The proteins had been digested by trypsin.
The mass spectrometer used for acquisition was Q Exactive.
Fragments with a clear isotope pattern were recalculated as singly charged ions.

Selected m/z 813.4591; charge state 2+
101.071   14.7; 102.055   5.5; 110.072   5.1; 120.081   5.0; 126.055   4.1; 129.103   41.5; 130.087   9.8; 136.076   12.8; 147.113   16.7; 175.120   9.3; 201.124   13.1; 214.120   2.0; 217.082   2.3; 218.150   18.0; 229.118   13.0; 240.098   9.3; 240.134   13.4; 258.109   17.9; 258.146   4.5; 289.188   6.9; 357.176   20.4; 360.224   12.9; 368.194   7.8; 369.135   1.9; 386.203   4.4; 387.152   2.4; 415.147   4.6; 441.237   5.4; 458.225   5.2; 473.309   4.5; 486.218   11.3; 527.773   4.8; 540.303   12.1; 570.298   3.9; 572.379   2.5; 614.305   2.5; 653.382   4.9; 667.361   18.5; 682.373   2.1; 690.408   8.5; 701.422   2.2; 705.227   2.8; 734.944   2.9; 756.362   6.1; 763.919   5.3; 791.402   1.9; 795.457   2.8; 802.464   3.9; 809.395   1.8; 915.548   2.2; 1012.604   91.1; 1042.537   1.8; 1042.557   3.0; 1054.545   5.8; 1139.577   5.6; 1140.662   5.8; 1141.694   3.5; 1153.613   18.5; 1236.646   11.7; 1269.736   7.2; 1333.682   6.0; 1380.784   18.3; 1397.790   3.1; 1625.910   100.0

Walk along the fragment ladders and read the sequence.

Charge 2+ and m/z 813.4591 put the neutral mass of the precursor at 1624.904 Da.

y ladder as read from the C-terminus, with water plus a proton (19.018) as the base:
y1 147.113: +128.095 = K
y2 218.150: +71.037 = A
y3 289.188: +71.038 = A
y4 360.224: +71.036 = A
y5 473.309: +113.085 = L/I
y6 572.379: +99.070 = V
y7 701.422: +129.043 = E
y8 802.464: +101.042 = T
y9 915.548: +113.084 = L/I
y10 1012.604: +97.056 = P
y12 1269.736: +257.132 = a gap that could be A + W, or E + K, or R + T
y13 1397.790: +128.054 = Q
How far from the last y ion to MH+? 228.12 = a gap that could be D + L/I, or E + V

b ladder, read from the N-terminal end, beginning with a proton (1.007):
b2 229.118: +228.111 = a gap that could be D + L/I, or E + V, or M + P
b3 357.176: +128.058 = Q
b4 486.218: +129.042 = E
b5 614.305: +128.087 = K
b? 1054.545: +440.240 = a stretch of undetermined residues
b? 1153.613: +99.068 = V

Sequence with mass gaps: [gap 228.111]QEKPLTEVLAAAK. Mass does not tell L from I, so L stands for either.

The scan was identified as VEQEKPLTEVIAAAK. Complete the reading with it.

228.111 Da is VE, whose residues add up to 228.111.
Peptide mass: 1624.904 Da (calculated).

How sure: 99%
Marked peaks: y1 +K at 147.113 | y2 +A at 218.150 | y3 +A at 289.188 | y4 +A at 360.224 | y5 +I at 473.309 | y6 +V at 572.379 | y7 +E at 701.422 | y8 +T at 802.464 | y9 +L at 915.548 | y10 +P at 1012.604 | y12 +EK at 1269.736 | y13 +Q at 1397.790 | y14^2+ +E at 763.919 | b2 +VE at 229.118 | b3 +Q at 357.176 | b4 +E at 486.218 | b5 +K at 614.305 | b9 at 1054.545 | b9^2+ at 527.773 | b10 +V at 1153.613 | y1-H2O at 129.103 | y1-NH3 at 130.087 | y13-NH3 at 1380.784 | y13-H2O^2+ at 690.408 | a2 at 201.124 | a4 at 458.225 | prec at 1625.910 | internal AAA at 214.120 | internal EQ-H2O at 240.098 | internal EK-H2O at 240.134 | internal EQ at 258.109 | internal EK at 258.146 | internal QEK-H2O at 368.194 | internal QEK at 386.203 | internal EQE at 387.152 | internal PLTE at 441.237 | internal PLTEV at 540.303 | internal PLTEVI at 653.382 | immonium Q at 101.071 | immonium E at 102.055